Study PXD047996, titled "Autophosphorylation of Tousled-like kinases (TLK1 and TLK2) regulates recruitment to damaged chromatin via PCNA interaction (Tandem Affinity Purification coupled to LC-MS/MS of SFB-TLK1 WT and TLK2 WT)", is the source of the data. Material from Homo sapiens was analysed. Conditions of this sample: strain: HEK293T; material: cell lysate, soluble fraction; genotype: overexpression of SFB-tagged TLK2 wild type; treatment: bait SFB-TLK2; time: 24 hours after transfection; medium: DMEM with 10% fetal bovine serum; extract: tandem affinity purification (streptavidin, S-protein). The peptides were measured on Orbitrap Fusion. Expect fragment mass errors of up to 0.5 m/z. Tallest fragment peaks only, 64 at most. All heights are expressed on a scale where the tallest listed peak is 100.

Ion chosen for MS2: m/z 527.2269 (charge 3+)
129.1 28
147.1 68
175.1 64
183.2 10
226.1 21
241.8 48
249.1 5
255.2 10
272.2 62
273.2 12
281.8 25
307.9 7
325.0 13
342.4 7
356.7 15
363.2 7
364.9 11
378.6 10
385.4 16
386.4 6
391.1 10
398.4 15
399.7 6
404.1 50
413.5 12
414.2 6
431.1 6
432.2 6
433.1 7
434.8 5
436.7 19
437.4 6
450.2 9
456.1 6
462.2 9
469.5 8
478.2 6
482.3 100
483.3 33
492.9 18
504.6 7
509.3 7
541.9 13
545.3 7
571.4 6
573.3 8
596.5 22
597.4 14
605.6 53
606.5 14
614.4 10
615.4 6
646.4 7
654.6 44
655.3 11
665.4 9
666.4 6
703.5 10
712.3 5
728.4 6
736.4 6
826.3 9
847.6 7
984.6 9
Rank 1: SSPQHS[Phospho]LS[Phospho]NPLPR
Posterior probability: 75%
Alternatives: S[Phospho]S[Phospho]PQHSLSNPLPR [10%]; SS[Phospho]PQHS[Phospho]LSNPLPR [10%]
Protein: Serine/threonine-protein kinase tousled-like 2 (TLK2, Q86UE8)
Fragment ions for the first candidate:
ion	m/z
y4	482.3
a2	147.1
y1 or b2	175.1
y2 or b3	272.2
y4++	241.8
y4 iso1	483.3
y5	596.5
b8++	492.9
y3	385.4
y9-H3PO4++	541.9
y11++ or b12++	703.5
y2-NH3 or b3-NH3	255.2
y6-H3PO4	665.4
a5	509.3